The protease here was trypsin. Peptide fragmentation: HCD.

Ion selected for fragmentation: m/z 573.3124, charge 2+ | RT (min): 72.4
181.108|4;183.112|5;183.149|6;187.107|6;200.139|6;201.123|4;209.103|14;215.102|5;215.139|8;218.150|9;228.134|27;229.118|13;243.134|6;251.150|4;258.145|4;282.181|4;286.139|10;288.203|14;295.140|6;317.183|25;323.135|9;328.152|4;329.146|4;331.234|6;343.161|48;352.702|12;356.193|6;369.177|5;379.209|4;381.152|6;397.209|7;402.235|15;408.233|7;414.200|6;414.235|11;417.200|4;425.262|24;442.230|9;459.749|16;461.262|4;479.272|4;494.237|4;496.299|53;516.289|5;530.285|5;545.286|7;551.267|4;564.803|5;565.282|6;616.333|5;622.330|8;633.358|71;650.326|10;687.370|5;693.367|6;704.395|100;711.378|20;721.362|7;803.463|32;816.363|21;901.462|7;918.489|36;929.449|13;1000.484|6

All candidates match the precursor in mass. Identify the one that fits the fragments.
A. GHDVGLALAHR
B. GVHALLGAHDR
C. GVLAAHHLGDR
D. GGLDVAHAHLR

Pick D, GGLDVAHAHLR. Matched b and y ions per candidate: 2 for A, 0 for B, 0 for C and 17 for D.

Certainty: 99%
Peaks accounted for: 181.108 internal AH-CO | 187.107 internal DV-CO | 200.139 a3+ | 201.123 internal LD-CO | 209.103 internal AH | 215.102 internal DV | 228.134 b3+ | 229.118 internal LD | 251.150 internal HL | 286.139 internal GLD | 288.203 y2+ | 317.183 y5++ | 343.161 b4+ | 352.702 y6++ | 379.209 internal VAHA | 402.235 y7++ | 408.233 y3-NH3+ | 414.235 a5+ | 417.200 internal AHAH | 425.262 y3+ | 442.230 b5+ | 459.749 y8++ | 479.272 y4-NH3+ | 496.299 y4+ | 516.289 y9++ | 564.803 precursor-NH3++ | 616.333 y5-NH3+ | 622.330 a7+ | 633.358 y5+ | 650.326 b7+ | 687.370 y6-NH3+ | 693.367 a8+ | 704.395 y6+ | 721.362 b8+ | 803.463 y7+ | 901.462 y8-NH3+ | 918.489 y8+